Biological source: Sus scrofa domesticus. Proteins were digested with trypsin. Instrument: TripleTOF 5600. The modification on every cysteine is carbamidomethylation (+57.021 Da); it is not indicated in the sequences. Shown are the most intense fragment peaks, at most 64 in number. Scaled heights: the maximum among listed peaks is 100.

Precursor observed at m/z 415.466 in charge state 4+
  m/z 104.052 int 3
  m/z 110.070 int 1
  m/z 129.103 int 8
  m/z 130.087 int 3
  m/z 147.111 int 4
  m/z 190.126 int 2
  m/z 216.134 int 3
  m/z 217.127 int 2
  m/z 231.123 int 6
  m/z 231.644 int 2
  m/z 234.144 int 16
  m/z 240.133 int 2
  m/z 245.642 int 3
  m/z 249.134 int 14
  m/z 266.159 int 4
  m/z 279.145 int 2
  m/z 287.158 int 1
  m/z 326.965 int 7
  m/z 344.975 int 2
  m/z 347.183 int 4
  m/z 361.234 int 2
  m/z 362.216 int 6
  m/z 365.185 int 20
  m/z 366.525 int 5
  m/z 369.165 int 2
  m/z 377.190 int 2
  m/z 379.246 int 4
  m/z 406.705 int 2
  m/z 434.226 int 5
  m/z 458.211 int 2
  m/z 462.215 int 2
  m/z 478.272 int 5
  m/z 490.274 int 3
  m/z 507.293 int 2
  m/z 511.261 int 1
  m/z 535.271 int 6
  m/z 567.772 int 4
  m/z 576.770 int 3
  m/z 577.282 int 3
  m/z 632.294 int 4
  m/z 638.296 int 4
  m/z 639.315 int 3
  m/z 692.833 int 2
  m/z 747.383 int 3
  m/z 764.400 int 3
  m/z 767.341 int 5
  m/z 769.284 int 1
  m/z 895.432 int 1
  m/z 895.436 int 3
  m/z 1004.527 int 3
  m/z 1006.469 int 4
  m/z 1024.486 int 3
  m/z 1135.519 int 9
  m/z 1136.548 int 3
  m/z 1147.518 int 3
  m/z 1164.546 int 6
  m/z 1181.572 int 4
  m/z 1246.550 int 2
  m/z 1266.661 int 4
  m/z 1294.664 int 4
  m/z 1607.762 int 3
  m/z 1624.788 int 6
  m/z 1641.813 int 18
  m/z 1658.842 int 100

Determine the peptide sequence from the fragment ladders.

The uncharged mass of the precursor at m/z 415.466 (4+) is 1657.835 Da.

Start at 19.018 (water plus a proton) and follow the y series from the C-terminus:
y1 147.111: +128.093 = K
y2 234.144: +87.033 = S
y3 365.185: +131.041 = M
y4 478.272: +113.087 = L/I
y5 638.296: +160.024 = C(+57.02)
y6 767.341: +129.045 = E
y7 895.436: +128.095 = K
y8 1024.486: +129.050 = E
Final y -> MH+: 634.36 = a gap of unknown composition

b series, read from the N-terminus, starting from a proton (1.007):
b2 266.159: +265.152 = a mass that would fit H + K
b3 379.246: +113.087 = L/I
b(n) 764.400: +385.154 = a gap of unknown composition
b(n) 1181.572: +417.172 = a gap of unknown composition
b(n) 1294.664: +113.092 = L/I
Taking water and the last b ion from MH+ leaves 346.17 = a gap of unknown composition

b 379.246 plus y 1024.486 differs from the neutral mass plus two protons by 256.12 = maybe Q + Q

Partial sequence: [gap 265.152]L[gap 256.12]EKECLMSK. Mass does not tell L from I, so L stands for either.

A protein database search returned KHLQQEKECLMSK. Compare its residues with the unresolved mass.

265.152: KH, 265.154 by calculation
256.12: QQ, 256.117 by calculation
The whole peptide comes to 1657.828 Da, against 1657.835 measured.

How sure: 99%
Explained peaks: 147.111 y1+; 234.144 y2+; 365.185 y3+; 478.272 y4+; 638.296 y5+; 767.341 y6+; 895.436 y7+; 1024.486 y8+; 576.770 y9++; 266.159 b2+; 379.246 b3+; 190.126 b3++; 764.400 b6+; 1181.572 b9+; 1294.664 b10+; 129.103 y1-H2O+; 130.087 y1-NH3+; 216.134 y2-H2O+; 231.123 y4-NH3++; 1006.469 y8-H2O+; 1135.519 y9-NH3+; 567.772 y9-H2O++; 632.294 y10-NH3++; 249.134 b2-NH3+; 361.234 b3-H2O+; 362.216 b3-NH3+; 490.274 b4-NH3+; 245.642 b4-NH3++; 747.383 b6-NH3+; 1004.527 b8-NH3+; 1164.546 b9-NH3+; 639.315 b10-NH3++; 1266.661 a10+; 1658.842 p+; 104.052 imm(M); 110.070 imm(H)